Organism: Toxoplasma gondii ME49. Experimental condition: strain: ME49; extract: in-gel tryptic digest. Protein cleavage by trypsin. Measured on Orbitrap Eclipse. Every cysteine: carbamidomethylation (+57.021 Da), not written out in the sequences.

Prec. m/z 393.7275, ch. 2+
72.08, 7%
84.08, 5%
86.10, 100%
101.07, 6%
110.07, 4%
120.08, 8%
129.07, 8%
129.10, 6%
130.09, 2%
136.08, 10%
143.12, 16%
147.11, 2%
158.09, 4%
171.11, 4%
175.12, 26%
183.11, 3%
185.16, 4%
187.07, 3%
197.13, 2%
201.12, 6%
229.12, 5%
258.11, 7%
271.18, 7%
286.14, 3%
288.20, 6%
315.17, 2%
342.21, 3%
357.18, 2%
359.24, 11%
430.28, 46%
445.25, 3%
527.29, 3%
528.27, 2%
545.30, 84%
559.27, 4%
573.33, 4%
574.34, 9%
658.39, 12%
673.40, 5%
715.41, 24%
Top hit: AGLDAALR (prob. 0.99)
Modified residues: none
Theoretical neutral mass: 785.4396 Da
Error: +1.1 ppm
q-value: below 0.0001
Measured neutral mass: 785.440 Da
Residues the ladder does not order: none
What each peak is:
72.08, 7% ?
84.08, 5% ?
86.10, 100% imm L/I
101.07, 6% a2
110.07, 4% ?
120.08, 8% ?
129.07, 8% b2
129.10, 6% ?
130.09, 2% ?
136.08, 10% ?
143.12, 16% int(GL-CO)
147.11, 2% ?
158.09, 4% y1-NH3
171.11, 4% int(GL)
175.12, 26% y1
183.11, 3% ?
185.16, 4% ?
187.07, 3% int(DA)
197.13, 2% ?
201.12, 6% int(LD-CO)
229.12, 5% int(LD)
258.11, 7% int(DAA)
271.18, 7% y2-NH3
286.14, 3% int(GLD)
288.20, 6% y2
315.17, 2% ?
342.21, 3% y3-NH3
357.18, 2% b4
359.24, 11% y3
430.28, 46% y4
445.25, 3% ?
527.29, 3% y5-H2O
528.27, 2% y5-NH3
545.30, 84% y5
559.27, 4% ?
573.33, 4% ?
574.34, 9% ?
658.39, 12% y6
673.40, 5% ?
715.41, 24% y7